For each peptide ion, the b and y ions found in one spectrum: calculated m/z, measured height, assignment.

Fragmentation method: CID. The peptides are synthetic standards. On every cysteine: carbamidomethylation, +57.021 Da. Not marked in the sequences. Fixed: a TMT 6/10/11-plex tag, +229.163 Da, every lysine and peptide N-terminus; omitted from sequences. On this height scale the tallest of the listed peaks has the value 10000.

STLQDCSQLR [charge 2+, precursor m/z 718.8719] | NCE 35
288.203: 100 [y2]
317.202: 500 [b1]
416.262: 200 [y3]
418.250: 600 [b2]
503.294: 500 [y4]
531.334: 1100 [b3]
659.393: 1600 [b4]
663.324: 10000 [y5]
774.419: 9199 [b5]
778.351: 700 [y6]
906.410: 1000 [y7]
934.450: 500 [b6]
1019.494: 600 [y8]
1021.482: 500 [b7]
1120.542: 900 [y9]
1149.541: 1000 [b8]
1262.625: 900 [b9]

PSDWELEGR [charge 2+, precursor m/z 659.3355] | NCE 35
232.140: 1899 [y2]
361.183: 100 [y3]
414.255: 400 [b2]
474.267: 2300 [y4]
529.282: 10000 [b3]
603.310: 300 [y5]
715.361: 700 [b4]
789.389: 9800 [y6]
844.404: 3601 [b5]
904.416: 300 [y7]
957.488: 1500 [b6]
991.448: 300 [y8]
1086.531: 3899 [b7]
1143.552: 1000 [b8]

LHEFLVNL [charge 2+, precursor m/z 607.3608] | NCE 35
246.145: 1600 [y2]
343.254: 200 [b1]
345.213: 700 [y3]
378.716: 2100 [b4++]
435.258: 9102 [b5++]
436.237: 200 [y7++]
458.297: 400 [y4]
480.313: 600 [b2]
484.792: 7002 [b6++]
541.813: 10000 [b7++]
734.408: 200 [y6]
756.424: 1400 [b4]
869.508: 3301 [b5]
871.467: 400 [y7]
968.577: 6499 [b6]

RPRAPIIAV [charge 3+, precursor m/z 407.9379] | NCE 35
118.086: 200 [y1]
189.123: 1000 [y2]
302.207: 100 [y3]
355.735: 300 [b4++]
370.245: 100 [y7++]
386.271: 200 [b1]
460.803: 3301 [b6++]
512.344: 100 [y5]
517.345: 8599 [b7++]
552.864: 10000 [b8++]